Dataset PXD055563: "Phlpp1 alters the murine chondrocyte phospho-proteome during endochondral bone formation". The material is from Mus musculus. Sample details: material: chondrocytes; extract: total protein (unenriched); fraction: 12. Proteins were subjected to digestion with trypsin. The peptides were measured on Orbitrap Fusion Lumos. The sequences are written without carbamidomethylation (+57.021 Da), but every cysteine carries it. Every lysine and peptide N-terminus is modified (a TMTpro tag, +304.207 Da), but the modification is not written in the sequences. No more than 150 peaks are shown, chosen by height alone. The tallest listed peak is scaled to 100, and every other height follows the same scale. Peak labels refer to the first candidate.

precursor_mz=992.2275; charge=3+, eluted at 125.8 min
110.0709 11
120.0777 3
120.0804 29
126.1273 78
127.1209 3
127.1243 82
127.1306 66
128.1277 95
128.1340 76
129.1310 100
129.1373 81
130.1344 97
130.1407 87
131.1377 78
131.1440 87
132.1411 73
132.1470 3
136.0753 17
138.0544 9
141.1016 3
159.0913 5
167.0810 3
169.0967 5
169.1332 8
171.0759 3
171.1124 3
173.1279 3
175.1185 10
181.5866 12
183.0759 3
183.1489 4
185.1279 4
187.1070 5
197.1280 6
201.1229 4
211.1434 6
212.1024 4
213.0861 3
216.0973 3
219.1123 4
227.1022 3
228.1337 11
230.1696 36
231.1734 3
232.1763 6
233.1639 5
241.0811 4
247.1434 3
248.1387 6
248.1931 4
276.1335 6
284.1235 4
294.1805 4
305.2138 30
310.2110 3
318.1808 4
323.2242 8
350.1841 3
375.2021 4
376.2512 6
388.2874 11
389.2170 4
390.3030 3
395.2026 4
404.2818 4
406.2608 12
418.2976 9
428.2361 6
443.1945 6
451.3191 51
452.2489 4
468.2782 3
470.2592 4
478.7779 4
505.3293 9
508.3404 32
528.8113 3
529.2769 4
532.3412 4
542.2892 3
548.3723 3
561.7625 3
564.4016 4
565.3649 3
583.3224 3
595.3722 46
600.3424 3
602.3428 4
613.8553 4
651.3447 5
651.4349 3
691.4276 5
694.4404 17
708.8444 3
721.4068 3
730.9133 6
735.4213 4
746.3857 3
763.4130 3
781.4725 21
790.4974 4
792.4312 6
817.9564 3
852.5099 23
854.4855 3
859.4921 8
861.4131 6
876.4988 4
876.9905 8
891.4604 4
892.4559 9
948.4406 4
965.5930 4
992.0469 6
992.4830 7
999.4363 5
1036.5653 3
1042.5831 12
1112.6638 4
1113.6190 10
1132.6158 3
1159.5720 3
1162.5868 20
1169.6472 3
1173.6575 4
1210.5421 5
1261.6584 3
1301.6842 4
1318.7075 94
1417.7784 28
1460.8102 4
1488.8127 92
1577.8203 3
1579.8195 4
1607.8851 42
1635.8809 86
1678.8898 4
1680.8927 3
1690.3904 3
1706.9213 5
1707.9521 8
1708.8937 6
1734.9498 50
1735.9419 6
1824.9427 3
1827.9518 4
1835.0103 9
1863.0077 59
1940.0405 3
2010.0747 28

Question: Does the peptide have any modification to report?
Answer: No, there is none to report.

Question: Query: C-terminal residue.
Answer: K = lysine.

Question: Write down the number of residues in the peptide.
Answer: The peptide is 22 residues long.

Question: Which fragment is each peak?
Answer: 451.32 y1 +K | 508.34 y2 +G | 595.37 y3 +S | 694.44 y4 +V | 781.47 y5 +S | 852.51 y6 +A | 965.59 y7 +L | 1112.66 y8 +F | 406.26 b1 +T | 505.33 b2 +V | 602.34 b8^2 | 1318.71 b9 +D | 1417.78 b10 +V | 1488.81 b11 +A | 1635.88 b12 +F | 1734.95 b13 +V | 1863.01 b14 +Q | 2010.07 b15 +F | 735.42 y11-17^2 | 859.49 b5-17 | 478.78 b6-17^2 | 1301.68 b9-17 | 651.34 b9-17^2 | 1460.81 a11 | 1607.89 a12 | 1835.01 a14 | 169.10 int. SV-18 | 169.13 int. PV-28 | 171.11 int. VA | 173.13 int. VT-28 | 185.13 int. LA | 187.11 int. SV | 197.13 int. PV | 201.12 int. VT | 216.10 int. TN | 219.11 int. AF | 228.13 int. VQ | 247.14 int. FV | 248.14 int. QF-28 | 276.13 int. QF | 318.18 int. VAF | 375.20 int. FVQ | 389.22 int. QFL | 443.19 int. PVMD | 120.08 imm. F | 305.21 tag ion | 126.13 reporter ion | 127.12 reporter ion | 127.12 reporter ion | 127.13 reporter ion | 128.13 reporter ion | 128.13 reporter ion | 129.13 reporter ion | 129.14 reporter ion | 130.13 reporter ion | 130.14 reporter ion | 131.14 reporter ion | 131.14 reporter ion | 132.14 reporter ion | 132.15 reporter ion | 1735.94 b13 iso1

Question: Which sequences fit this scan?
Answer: TVTNRPVMDVAFVQFLASVSGK
Estimated confidence: 0.99

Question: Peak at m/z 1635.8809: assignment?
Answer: For m/z 1635.8809, the assignment is b12: the first 12 residues (TVTNRPVMDVAF), charge 1+.

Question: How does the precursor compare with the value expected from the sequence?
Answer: The deviation from the calculated m/z of 992.2275 is 0.0 ppm.

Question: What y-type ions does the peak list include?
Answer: y1, y2, y3, y4, y5, y6, y7 and y8.

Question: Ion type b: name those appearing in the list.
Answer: b1, b2, b8, b9, b10, b11, b12, b13, b14 and b15.